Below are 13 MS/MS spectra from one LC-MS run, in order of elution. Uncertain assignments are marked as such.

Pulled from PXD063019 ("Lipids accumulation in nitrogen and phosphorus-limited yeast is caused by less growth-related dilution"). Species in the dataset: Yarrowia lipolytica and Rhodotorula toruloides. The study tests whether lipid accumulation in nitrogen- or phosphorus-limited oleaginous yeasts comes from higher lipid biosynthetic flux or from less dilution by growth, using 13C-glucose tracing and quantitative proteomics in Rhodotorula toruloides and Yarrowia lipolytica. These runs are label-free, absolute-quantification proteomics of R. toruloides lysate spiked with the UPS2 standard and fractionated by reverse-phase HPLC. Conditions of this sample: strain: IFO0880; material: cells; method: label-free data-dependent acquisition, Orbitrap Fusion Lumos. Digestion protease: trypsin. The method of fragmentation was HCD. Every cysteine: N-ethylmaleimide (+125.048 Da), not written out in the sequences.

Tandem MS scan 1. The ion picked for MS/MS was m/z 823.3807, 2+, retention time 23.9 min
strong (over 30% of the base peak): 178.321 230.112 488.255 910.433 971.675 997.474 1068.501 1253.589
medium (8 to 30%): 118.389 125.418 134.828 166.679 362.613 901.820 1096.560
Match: TGAYGQASTSAYGQQR (90%)
Neutral mass: 1644.747 Da
What each peak is: y4 = 488.255, y8 = 910.433, y10 +AS = 1068.501, y12 +GQ = 1253.589, b3 +TGA = 230.112

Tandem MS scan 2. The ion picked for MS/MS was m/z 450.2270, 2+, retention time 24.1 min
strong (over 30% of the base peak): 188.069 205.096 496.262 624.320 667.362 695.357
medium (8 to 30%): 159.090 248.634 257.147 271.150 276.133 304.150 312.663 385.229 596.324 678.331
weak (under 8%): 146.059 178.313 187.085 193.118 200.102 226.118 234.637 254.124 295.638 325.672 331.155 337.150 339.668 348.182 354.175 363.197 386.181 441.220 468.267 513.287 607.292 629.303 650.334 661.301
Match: RNPQQAW (90%)
Neutral mass: 898.439 Da
What each peak is: y1 +W = 205.096, y2 +A = 276.133, y5 +PQQ = 629.303, b2 +RN = 271.150, b4 +PQ = 496.262, b4²⁺ = 248.634, b5 +Q = 624.320, b5²⁺ = 312.663, b6 +A = 695.357, b6²⁺ = 348.182, y1-H2O = 187.085, y3-H2O = 386.181, b2-NH3 = 254.124, b5-NH3 = 607.292, b5-NH3²⁺ = 304.150, b6-NH3 = 678.331, b6-NH3²⁺ = 339.668, a4 = 468.267, a5 = 596.324, a6 = 667.362, precursor-H2O²⁺ = 441.220, internal-QA = 200.102, internal-PQ = 226.118, internal-PQQ = 354.175, Imm-W = 159.090

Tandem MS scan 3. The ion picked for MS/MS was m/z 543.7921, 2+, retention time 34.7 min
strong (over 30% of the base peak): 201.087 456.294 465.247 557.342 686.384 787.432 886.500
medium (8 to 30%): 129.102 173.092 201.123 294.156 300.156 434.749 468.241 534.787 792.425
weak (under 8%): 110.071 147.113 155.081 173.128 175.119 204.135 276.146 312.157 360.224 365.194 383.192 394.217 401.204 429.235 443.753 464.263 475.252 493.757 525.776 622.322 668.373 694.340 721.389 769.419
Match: AEVTETPLAR (99%)
Neutral mass: 1085.570 Da
What each peak is: y1 +R = 175.119, y4 +PLA = 456.294, y5 +T = 557.342, y6 +E = 686.384, y7 +T = 787.432, y7²⁺ = 394.217, y8 +V = 886.500, y8²⁺ = 443.753, b2 +AE = 201.087, b3 +V = 300.156, b4 +T = 401.204, y6-H2O = 668.373, y7-H2O = 769.419, y8-H2O²⁺ = 434.749, b4-H2O = 383.192, a2 = 173.092, precursor-H2O²⁺ = 534.787, internal-VT-CO = 173.128, internal-VT = 201.123

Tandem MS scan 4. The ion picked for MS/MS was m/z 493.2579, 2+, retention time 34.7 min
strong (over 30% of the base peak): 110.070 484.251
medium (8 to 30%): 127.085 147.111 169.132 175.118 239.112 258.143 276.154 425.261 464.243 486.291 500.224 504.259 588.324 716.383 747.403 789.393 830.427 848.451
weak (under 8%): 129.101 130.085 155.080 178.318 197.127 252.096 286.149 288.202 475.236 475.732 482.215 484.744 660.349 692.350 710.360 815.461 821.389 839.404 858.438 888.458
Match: HTFNPLEK (99%)
Neutral mass: 984.501 Da
What each peak is: y1 +K = 147.111, y2 +E = 276.154, y4 +PL = 486.291, y6 +FN = 747.403, y7 +T = 848.451, b2 +HT = 239.112, b4 +FN = 500.224, b6 +PL = 710.360, b7 +E = 839.404, y1-H2O = 129.101, y1-NH3 = 130.085, y2-H2O = 258.143, b4-H2O = 482.215, b6-H2O = 692.350, b7-H2O = 821.389, precursor-H2O²⁺ = 484.251, precursor-NH3²⁺ = 484.744, Imm-H = 110.070

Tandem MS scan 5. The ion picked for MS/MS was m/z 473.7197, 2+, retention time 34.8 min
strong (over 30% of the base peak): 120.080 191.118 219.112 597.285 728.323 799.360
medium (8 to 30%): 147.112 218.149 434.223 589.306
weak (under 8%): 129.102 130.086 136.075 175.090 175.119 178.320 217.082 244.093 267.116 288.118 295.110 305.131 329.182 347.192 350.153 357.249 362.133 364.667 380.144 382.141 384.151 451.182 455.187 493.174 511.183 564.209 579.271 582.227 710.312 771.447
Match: FAMYSEAK (99%)
Neutral mass: 945.425 Da
What each peak is: y1 +K = 147.112, y2 +A = 218.149, y3 +E = 347.192, y4 +S = 434.223, y5 +Y = 597.285, y6 +M = 728.323, y6²⁺ = 364.667, y7 +A = 799.360, b2 +FA = 219.112, b3 +M = 350.153, y1-H2O = 129.102, y1-NH3 = 130.086, y3-H2O = 329.182, y5-H2O = 579.271, y6-H2O = 710.312, a2 = 191.118, internal-SE = 217.082, internal-MY-CO = 267.116, internal-SEA = 288.118, internal-MY = 295.110, internal-YSE-H2O = 362.133, internal-YSE = 380.144, internal-MYS = 382.141, internal-YSEA = 451.182, internal-MYSE = 511.183, Imm-F = 120.080, Imm-Y = 136.075

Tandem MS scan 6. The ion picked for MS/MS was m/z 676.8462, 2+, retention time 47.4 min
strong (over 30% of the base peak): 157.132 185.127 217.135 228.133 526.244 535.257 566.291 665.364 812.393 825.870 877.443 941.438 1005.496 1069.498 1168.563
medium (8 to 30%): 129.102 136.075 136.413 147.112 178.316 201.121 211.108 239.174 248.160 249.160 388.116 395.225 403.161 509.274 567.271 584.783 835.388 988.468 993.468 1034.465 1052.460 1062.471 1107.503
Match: ALVQEM[Oxidation]VGNFTK (99%)
Neutral mass: 1351.678 Da
What each peak is: y1 +K = 147.112, y2 +T = 248.160, y3 +F = 395.225, y4 +N = 509.274, y5 +G = 566.291, y6 +V = 665.364, y7 +M[Oxidation] = 812.393, y8 +E = 941.438, y9 +Q = 1069.498, y9²⁺ = 535.257, y10 +V = 1168.563, y10²⁺ = 584.783, b2 +AL = 185.127, y1-H2O = 129.102, y8-CH4SO = 877.443, y9-CH4SO = 1005.496, y9-NH3 = 1052.460, y9-H2O²⁺ = 526.244, a2 = 157.132, internal-VQ = 228.133

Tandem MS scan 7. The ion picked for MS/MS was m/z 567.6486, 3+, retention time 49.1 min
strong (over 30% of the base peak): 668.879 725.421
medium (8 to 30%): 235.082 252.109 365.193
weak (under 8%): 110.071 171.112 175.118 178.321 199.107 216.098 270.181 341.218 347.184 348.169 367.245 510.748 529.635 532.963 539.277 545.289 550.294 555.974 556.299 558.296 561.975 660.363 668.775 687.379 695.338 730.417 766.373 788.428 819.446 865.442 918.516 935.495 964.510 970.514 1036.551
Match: NHIPLRPPSAASWVR (90%)
Neutral mass: 1699.924 Da
What each peak is: y1 +R = 175.118, y9 = 970.514, y12²⁺ +PLR = 668.879, y13²⁺ +I = 725.421, y14³⁺ +H = 529.635, b2 +NH = 252.109, b3 +I = 365.193, y12-NH3²⁺ = 660.363, b2-NH3 = 235.082, b3-H2O = 347.184, b3-NH3 = 348.169, precursor-NH3³⁺ = 561.975, internal-PLR = 367.245, Imm-H = 110.071

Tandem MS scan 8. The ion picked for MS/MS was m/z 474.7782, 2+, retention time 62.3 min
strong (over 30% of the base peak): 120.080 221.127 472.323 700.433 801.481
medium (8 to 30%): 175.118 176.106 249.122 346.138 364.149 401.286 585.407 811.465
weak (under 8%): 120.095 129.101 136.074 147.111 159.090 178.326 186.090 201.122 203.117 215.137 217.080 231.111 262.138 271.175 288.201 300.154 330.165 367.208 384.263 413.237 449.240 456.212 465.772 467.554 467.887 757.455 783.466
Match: FTDLALIR (99%)
Neutral mass: 947.542 Da
What each peak is: y1 +R = 175.118, y2 +I = 288.201, y3 +L = 401.286, y4 +A = 472.323, y5 +L = 585.407, y6 +D = 700.433, y7 +T = 801.481, b2 +FT = 249.122, b3 +D = 364.149, y2-NH3 = 271.175, y3-NH3 = 384.263, y7-H2O = 783.466, b2-H2O = 231.111, b3-H2O = 346.138, a2 = 221.127, precursor-H2O²⁺ = 465.772, internal-TD = 217.080, internal-DLA = 300.154, internal-TDL = 330.165, internal-DLAL = 413.237, Imm-F = 120.080

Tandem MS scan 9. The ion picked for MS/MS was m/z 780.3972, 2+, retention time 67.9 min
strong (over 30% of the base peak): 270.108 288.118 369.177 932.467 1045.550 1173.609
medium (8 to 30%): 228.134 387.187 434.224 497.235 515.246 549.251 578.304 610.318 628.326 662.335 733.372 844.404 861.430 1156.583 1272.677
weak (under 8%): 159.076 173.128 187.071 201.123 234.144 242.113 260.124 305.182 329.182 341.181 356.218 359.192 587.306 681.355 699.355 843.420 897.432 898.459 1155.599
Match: DATVQIAQALDEASK (99%)
Neutral mass: 1558.780 Da
What each peak is: y2 +SK = 234.144, y3 +A = 305.182, y4 +E = 434.224, y5 +D = 549.251, y6 +L = 662.335, y7 +A = 733.372, y8 +Q = 861.430, y9 +A = 932.467, y10 +I = 1045.550, y11 +Q = 1173.609, y11²⁺ = 587.306, y12 +V = 1272.677, b2 +DA = 187.071, b3 +T = 288.118, b4 +V = 387.187, b5 +Q = 515.246, b6 +I = 628.326, b9 +AQA = 898.459, y8-H2O = 843.420, y8-NH3 = 844.404, y11-H2O = 1155.599, y11-NH3 = 1156.583, y11-H2O²⁺ = 578.304, b3-H2O = 270.108, b4-H2O = 369.177, b5-H2O = 497.235, b6-H2O = 610.318, b7-H2O = 681.355, a2 = 159.076, a3 = 260.124, a4 = 359.192, internal-TV-CO = 173.128, internal-TV = 201.123, internal-VQ = 228.134, internal-TVQ = 329.182

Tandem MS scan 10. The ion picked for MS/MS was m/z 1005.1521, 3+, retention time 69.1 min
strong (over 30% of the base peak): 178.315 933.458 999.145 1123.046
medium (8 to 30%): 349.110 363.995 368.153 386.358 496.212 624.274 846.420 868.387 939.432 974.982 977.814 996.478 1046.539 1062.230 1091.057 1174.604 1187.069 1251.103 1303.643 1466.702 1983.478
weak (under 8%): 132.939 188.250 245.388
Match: QQQQQQPAQASARPMTLEEVEAEM[Oxidation]LR (30%) / QQQQQQPAQASARPM[Oxidation]TLEEVEAEMLR (30%)
Neutral mass: 3012.434 Da
What each peak is, assuming the first: y12 = 1466.702, y17²⁺ = 974.982, y20²⁺ +PAQ = 1123.046, y21²⁺ +Q = 1187.069, y22²⁺ +Q = 1251.103, b3-NH3 = 368.153, b4-NH3 = 496.212, b5-NH3 = 624.274, precursor-H2O³⁺ = 999.145

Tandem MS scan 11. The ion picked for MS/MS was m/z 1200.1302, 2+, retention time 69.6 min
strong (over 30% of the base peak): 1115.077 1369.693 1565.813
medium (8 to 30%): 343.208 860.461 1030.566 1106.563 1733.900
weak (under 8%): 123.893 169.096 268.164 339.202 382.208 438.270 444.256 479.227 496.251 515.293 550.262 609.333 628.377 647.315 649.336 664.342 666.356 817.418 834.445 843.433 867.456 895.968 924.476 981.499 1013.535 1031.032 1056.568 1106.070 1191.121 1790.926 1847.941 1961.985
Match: AVPAVNGGPAPVPSEAEEVLATPAR (99%)
Neutral mass: 2398.246 Da
What each peak is: y3 +PAR = 343.208, y4 +T = 444.256, y5 +A = 515.293, y6 +L = 628.377, y10 = 1056.568, y13 +PSE = 1369.693, y15 +PV = 1565.813, y17 +PA = 1733.900, y17²⁺ = 867.456, y18 +G = 1790.926, y18²⁺ = 895.968, y19 +G = 1847.941, y19²⁺ = 924.476, y20 +N = 1961.985, y20²⁺ = 981.499, y21²⁺ +V = 1031.032, y23²⁺ +PA = 1115.077, b3 +AVP = 268.164, b4 +A = 339.202, b5 +V = 438.270, b7 +NG = 609.333, b8 +G = 666.356, b10 +PA = 834.445, b12 +PV = 1030.566, y23-H2O²⁺ = 1106.070, y23-NH3²⁺ = 1106.563, b8-NH3 = 649.336, b10-NH3 = 817.418, b12-NH3 = 1013.535, precursor-H2O²⁺ = 1191.121, internal-PA = 169.096, internal-PAVN = 382.208, internal-PAVNGG = 496.251

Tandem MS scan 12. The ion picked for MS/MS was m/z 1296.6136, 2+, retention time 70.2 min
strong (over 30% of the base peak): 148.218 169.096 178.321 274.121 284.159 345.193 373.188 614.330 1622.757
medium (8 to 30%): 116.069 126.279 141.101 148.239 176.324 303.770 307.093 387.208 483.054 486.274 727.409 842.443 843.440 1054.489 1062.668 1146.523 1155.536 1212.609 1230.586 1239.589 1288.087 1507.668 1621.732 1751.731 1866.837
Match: MAAVLGALDEPSGAEDHIASSAGGTPAP (90%)
Neutral mass: 2591.213 Da
What each peak is: y1 +P = 116.069, y3 +PA = 284.159, y18 = 1621.732, b3 +MAA = 274.121, b4 +V = 373.188, b5 +L = 486.274, b7 +GA = 614.330, b8 +L = 727.409, b9 +D = 842.443, b13 = 1212.609, y2-H2O = 169.096, a4 = 345.193, precursor-NH3²⁺ = 1288.087

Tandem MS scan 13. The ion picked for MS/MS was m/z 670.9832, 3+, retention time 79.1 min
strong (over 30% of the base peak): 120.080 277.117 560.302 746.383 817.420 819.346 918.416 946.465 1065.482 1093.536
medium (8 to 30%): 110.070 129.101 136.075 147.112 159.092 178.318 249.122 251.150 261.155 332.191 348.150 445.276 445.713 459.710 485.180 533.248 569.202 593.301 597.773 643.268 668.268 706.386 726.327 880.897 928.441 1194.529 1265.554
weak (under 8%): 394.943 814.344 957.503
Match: LHPGCEGVFEAWDLANK (99%)
Neutral mass: 2009.928 Da
What each peak is: y1 +K = 147.112, y2 +N = 261.155, y3 +A = 332.191, y4 +L = 445.276, y5 +D = 560.302, y6 +W = 746.383, y7 +A = 817.420, y8 +E = 946.465, y9 +F = 1093.536, y15²⁺ = 880.897, b2 +LH = 251.150, b7 = 819.346, b8 +V = 918.416, b8²⁺ = 459.710, b9 +F = 1065.482, b9²⁺ = 533.248, b10 +E = 1194.529, b10²⁺ = 597.773, b11 +A = 1265.554, b12²⁺ +W = 726.327, y1-H2O = 129.101, y8-H2O = 928.441, internal-FE-CO = 249.122, internal-FE = 277.117, internal-PGCEG = 569.202, internal-PGCEGV = 668.268, Imm-H = 110.070, Imm-F = 120.080, Imm-W = 159.092